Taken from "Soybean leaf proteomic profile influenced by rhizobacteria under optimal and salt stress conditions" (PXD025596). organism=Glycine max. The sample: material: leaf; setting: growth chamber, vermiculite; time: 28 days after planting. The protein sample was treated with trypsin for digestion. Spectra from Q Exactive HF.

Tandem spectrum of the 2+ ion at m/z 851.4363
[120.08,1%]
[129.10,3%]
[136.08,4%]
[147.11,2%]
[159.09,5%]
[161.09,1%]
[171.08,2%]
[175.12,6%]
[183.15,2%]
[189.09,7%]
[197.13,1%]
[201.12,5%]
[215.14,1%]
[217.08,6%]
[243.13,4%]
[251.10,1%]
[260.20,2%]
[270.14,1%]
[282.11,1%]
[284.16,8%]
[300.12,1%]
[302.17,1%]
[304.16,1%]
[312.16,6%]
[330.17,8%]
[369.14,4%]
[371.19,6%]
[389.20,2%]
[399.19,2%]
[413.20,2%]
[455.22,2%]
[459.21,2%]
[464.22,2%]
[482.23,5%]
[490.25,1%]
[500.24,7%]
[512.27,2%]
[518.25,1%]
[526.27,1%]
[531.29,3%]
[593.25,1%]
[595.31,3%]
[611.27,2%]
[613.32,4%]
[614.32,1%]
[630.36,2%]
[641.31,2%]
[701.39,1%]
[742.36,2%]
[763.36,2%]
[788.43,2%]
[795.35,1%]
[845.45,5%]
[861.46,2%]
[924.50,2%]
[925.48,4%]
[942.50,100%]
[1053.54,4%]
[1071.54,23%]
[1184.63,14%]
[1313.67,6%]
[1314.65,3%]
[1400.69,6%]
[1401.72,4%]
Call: TSLSELEPGSAVNLER
Assignment confidence: confident, 99%
PTMs: none; Formula: C71H120N20O28; Error: -0.0 ppm; Bonds covered: 13 of 15; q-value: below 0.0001; Source protein: Riboflavin synthase (LOC100809163, A0A0R0HH51); Protein positions: 139-154; Organism: Glycine max; Precursor neutral mass: 1700.858 Da; Residues whose order the peaks leave open: T1-S2, N13-L14
Annotation: 161.09: a(2), 171.08: b(2)-H2O, 175.12: y(1), 189.09: b(2), 201.12: int SL, 215.14: int EL-CO, 217.08: int SE, 243.13: int EL, 284.16: b(3)-H2O, 302.17: b(3), 304.16: y(2), 312.16: int LSE-H2O, 330.17: int LSE, 371.19: b(4)-H2O, 389.20: b(4), 459.21: int SELE, 490.25: a(5), 500.24: b(5)-H2O, 518.25: b(5), 531.29: y(4), 613.32: b(6)-H2O, 630.36: y(5), 701.39: y(6), 742.36: b(7)-H2O, 788.43: y(7), 845.45: y(8), 924.50: y(9)-H2O, 925.48: y(9)-NH3, 942.50: y(9), 1053.54: y(10)-H2O, 1071.54: y(10), 1184.63: y(11), 1313.67: y(12), 1400.69: y(13)